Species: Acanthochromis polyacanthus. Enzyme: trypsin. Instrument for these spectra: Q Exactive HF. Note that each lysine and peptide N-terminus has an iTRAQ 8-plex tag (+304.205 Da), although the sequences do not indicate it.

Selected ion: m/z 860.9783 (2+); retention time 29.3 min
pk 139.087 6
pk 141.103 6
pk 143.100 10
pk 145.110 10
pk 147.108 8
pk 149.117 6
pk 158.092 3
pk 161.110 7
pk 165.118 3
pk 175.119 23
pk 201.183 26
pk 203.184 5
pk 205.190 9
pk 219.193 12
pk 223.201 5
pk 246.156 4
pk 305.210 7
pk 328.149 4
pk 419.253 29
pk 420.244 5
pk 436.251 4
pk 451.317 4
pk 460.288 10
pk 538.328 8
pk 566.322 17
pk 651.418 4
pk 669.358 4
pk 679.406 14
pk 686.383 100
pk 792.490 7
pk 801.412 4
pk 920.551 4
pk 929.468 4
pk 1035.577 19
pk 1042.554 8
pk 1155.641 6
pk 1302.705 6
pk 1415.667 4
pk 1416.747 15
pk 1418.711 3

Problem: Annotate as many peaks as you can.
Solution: y1-NH3 (158.092); y1 (175.119); y2 (246.156); internal PET (328.149); b1 (419.253); y4 (460.288); a2 (538.328); b2 (566.322); a3 (651.418); y6-NH3 (669.358); b3 (679.406); y6 (686.383); b4 (792.490); y7 (801.412); b5 (920.551); y8 (929.468); b6 (1035.577); y9 (1042.554); y10 (1155.641); y11 (1302.705)

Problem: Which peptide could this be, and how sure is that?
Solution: NFLLQDPETIAR 99%

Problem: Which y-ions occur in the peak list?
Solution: y1, y2, y4, y6, y7, y8, y9, y10 and y11.